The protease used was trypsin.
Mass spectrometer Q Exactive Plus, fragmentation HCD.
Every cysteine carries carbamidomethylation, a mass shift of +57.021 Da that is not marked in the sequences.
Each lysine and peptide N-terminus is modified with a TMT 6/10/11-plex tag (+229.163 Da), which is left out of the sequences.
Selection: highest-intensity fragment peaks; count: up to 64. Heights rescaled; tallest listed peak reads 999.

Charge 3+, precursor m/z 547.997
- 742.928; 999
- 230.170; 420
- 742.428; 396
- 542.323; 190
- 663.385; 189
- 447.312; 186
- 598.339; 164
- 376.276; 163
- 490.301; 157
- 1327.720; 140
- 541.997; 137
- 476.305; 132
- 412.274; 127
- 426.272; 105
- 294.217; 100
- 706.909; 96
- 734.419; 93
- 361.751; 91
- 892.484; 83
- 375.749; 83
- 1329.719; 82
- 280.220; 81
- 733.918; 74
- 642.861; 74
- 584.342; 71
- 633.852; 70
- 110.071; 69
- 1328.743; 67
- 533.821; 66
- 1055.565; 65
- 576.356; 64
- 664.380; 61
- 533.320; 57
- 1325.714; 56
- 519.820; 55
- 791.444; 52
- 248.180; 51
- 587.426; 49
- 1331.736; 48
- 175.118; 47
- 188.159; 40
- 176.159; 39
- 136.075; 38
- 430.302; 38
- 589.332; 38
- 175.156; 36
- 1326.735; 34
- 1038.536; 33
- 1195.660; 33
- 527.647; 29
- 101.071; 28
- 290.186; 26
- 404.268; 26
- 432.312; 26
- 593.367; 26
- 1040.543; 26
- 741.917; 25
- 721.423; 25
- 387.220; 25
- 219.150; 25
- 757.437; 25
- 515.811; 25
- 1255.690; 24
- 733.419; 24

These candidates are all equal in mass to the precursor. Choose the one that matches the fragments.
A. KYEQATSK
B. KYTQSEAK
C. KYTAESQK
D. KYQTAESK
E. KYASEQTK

B, which is KYTQSEAK. The matched b and y ions number 7 for A, 16 for B, 9 for C, 9 for D and 8 for E.

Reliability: confident
Peaks accounted for:
ion	m/z
y1	376.276
y2	447.312
y3	576.356
y4	663.385
y5	791.444
y6	892.484
y7	1055.565
b1	587.426
b1(2+)	294.217
b2(2+)	375.749
b3(2+)	426.272
b4(2+)	490.301
b5(2+)	533.821
b6	1195.660
b6(2+)	598.339
b7(2+)	633.852
y5-H2O(2+)	387.220
y7-NH3	1038.536
b6-H2O(2+)	589.332
p-H2O(3+)	541.997
p-NH3(3+)	542.323
immonium Q	101.071
immonium Y	136.075
cleaved tag	230.170